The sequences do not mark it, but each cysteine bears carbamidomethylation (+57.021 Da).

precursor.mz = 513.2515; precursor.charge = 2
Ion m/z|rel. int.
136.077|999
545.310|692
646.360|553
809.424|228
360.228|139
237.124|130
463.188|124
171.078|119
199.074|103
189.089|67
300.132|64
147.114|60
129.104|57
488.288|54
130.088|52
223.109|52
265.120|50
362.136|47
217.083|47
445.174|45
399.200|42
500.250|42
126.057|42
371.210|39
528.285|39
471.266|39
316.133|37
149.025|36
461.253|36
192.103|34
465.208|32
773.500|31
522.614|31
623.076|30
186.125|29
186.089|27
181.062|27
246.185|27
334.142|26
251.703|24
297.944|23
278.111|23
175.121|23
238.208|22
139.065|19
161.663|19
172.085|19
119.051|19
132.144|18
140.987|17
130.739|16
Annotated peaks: 129.104 = y1-H2O, 130.088 = y1-NH3, 136.077 = immonium Y, 147.114 = y1, 186.089 = internal GQ, 189.089 = a2, 199.074 = b2-H2O, 217.083 = b2, 237.124 = internal YT-CO, 246.185 = y2, 265.120 = internal YT, 300.132 = internal GQN, 360.228 = y3, 362.136 = b3-H2O, 399.200 = internal GQNV, 463.188 = b4-H2O, 471.266 = y4-NH3, 488.288 = y4, 528.285 = y5-NH3, 545.310 = y5, 646.360 = y6, 809.424 = y7
Suggested sequence: ESYTGQNVK
P(correct): 99%
Close rivals: none close
Mods: none | Theoretical neutral mass: 1024.4825 Da | Precursor error: +5.8 ppm | Taxon: Homo sapiens | Measured neutral mass: 1024.488 Da

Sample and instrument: This sample is of Homo sapiens origin. Dissociation method: HCD.